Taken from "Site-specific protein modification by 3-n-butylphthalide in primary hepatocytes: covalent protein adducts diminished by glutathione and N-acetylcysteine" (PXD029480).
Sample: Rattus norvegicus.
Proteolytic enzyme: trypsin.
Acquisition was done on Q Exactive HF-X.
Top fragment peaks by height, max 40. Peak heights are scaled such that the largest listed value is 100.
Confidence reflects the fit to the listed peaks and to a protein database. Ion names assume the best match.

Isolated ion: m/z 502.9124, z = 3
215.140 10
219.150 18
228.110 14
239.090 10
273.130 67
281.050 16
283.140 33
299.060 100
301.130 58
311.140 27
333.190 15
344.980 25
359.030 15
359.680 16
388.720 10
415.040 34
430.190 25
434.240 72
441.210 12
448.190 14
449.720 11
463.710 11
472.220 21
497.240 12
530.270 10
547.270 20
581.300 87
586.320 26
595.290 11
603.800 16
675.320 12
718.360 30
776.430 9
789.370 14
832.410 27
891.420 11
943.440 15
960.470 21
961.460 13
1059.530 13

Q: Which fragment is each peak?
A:
333.190,y3
434.240,y4
581.300,y5
718.360,y6
359.680,y6^2
832.410,y7
960.470,y8
1059.530,y9
530.270,y9^2
603.800,y10^2
301.130,b2
448.190,b3
547.270,b4
675.320,b5
789.370,b6
463.710,b7^2
943.440,y8-17
472.220,y8-17^2
595.290,y10-17^2
430.190,b3-18
273.130,a2
497.240,precursor-17^3
311.140,int YF

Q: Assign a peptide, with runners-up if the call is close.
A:
1. HYFVQNHFTSAR 99%

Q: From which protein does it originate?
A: Cytochrome b-c1 complex subunit 2, mitochondrial (Uqcrc2, P32551), residues 205 to 216.

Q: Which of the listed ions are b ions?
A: b2, b3, b4, b5, b6 and b7.

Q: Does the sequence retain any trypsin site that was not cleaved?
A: Count: 0.

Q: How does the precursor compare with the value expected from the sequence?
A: From the calculated m/z, 502.9127, an error of -0.7 ppm follows.